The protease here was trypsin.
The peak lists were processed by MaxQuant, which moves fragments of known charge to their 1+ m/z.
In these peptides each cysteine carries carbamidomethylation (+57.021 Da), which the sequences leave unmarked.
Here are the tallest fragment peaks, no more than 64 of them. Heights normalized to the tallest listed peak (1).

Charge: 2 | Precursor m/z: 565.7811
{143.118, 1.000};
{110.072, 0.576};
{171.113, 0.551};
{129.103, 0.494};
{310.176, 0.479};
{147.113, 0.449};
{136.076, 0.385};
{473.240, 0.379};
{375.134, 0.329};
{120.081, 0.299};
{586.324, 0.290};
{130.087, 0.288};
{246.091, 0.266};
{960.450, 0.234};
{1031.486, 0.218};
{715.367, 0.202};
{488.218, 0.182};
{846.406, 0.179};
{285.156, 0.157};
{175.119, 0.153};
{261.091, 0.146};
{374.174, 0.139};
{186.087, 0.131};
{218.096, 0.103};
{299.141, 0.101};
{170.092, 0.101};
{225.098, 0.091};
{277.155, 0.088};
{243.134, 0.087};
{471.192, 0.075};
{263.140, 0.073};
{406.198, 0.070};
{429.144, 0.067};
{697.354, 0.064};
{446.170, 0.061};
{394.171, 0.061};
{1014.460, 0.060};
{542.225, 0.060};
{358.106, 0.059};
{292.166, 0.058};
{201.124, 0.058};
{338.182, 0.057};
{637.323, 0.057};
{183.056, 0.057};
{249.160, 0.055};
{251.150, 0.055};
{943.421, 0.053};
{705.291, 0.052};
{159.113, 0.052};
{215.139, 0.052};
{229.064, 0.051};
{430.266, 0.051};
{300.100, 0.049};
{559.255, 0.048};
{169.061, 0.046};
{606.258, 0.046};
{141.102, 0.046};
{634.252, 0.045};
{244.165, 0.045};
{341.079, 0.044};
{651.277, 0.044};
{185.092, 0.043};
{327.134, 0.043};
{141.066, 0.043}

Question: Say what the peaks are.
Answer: 129.103: y1-H2O, 130.087: y1-NH3, 136.076: immonium Y, 143.118: a2, 147.113: y1, 171.113: b2, 186.087: internal-AN, 215.139: internal-EL-CO, 218.096: internal-NM-CO, 243.134: internal-EL, 246.091: internal-NM, 249.160: internal-LY-CO, 261.091: internal-ME, 277.155: internal-LY, 285.156: b3, 292.166: y2-H2O, 299.141: internal-YY-CO, 310.176: y2, 327.134: internal-YY, 374.174: internal-MEL, 375.134: internal-NME, 406.198: internal-ELY, 446.170: internal-ANME, 473.240: y3, 488.218: internal-NMEL, 586.324: y4, 697.354: y5-H2O, 715.367: y5, 846.406: y6, 943.421: y7-NH3, 960.450: y7, 1014.460: y8-NH3, 1031.486: y8

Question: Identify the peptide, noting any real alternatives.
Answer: VANMELYYK, near certain

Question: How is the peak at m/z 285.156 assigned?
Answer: The peak at m/z 285.156 is assigned to b3, which represents the first 3 residues (VAN), charge 1+.